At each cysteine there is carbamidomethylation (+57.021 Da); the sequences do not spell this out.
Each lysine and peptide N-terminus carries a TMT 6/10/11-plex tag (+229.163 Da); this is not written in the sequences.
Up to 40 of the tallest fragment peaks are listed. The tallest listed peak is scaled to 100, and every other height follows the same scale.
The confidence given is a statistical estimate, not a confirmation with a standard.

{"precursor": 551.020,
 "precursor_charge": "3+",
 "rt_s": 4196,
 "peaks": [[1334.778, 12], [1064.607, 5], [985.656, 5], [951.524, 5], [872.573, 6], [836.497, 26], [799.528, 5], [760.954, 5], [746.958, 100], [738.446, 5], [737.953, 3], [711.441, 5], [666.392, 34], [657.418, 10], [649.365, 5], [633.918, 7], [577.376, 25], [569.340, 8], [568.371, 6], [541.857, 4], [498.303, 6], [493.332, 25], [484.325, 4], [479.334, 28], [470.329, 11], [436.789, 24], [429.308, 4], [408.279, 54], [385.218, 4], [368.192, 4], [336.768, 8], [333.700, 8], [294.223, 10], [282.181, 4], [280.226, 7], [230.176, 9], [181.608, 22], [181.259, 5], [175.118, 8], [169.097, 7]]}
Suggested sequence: KIDGIPALLD[Dehydrated]R
P(correct): 85%
Mods: dehydration on D10 | From protein: 2-dehydro-3-deoxy-D-gluconate 5-dehydrogenase (kduD, P37769) | Protein's organism: Escherichia coli | Precursor neutral mass: 1650.038 Da | Stretches of unproven order: L9-D10
Labelled peaks: 408.279 b3++ | 666.392 y6 | 836.497 y8 | 577.376 b7++ | 493.332 b5++ | 436.789 b4++ | 294.223 b1++ | 569.340 y5 | 175.118 y1 | 333.700 y6++ | 169.097 int PA | 633.918 b8++ | 568.371 b7-H2O++ | 872.573 b4 | 498.303 y4 | 951.524 y9 | 985.656 b5 | 1064.607 y10 | 649.365 y6-NH3 | 282.181 int IPA | 541.857 b6++ | 385.218 y3 | 484.325 b5-H2O++ | 368.192 y3-NH3

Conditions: Sample organism: Escherichia coli. The protease used was trypsin. The peptide ions were fragmented by HCD; the mass spectrometer was Orbitrap Fusion.